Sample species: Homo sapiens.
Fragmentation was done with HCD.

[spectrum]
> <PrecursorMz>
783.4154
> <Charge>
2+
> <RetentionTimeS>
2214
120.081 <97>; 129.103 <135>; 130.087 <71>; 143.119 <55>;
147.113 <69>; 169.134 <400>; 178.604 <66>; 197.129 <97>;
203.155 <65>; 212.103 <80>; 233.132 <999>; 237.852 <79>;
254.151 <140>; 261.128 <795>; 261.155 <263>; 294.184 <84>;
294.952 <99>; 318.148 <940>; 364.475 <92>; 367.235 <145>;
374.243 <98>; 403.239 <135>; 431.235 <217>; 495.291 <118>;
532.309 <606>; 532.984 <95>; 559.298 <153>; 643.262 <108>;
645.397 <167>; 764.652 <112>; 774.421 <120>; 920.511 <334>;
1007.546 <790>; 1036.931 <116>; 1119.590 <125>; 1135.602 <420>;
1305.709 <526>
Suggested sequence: M[+15.9949]IGLQSSSTLGTLNK (0.99)
Mods: oxidation on M1 | Formula: C65H116N18O24S | Calculated mass: 1564.8131 Da | Precursor mass error: +2.0 ppm | Share of listed intensity explained: 80% | Backbone bonds with an ion: 10 of 14 | Protein: ATPase PAAT (PAAT, Q9H8K7) | Species: Homo sapiens | Measured neutral mass: 1564.816 Da | Residues the ladder does not order: M1-I2, S7-T9, G11-T12
Fragment annotation:
129.103 y(1)-H2O
130.087 y(1)-NH3
147.113 y(1)
197.129 b(2)-CH4SO
233.132 a(2)
254.151 b(3)-CH4SO
261.128 b(2)
261.155 y(2)
318.148 b(3)
367.235 b(4)-CH4SO
374.243 y(3)
403.239 a(4)
431.235 b(4)
532.309 y(5)
559.298 b(5)
645.397 y(6)
774.421 precursor-H2O²⁺
920.511 y(9)
1007.546 y(10)
1135.602 y(11)
1305.709 y(13)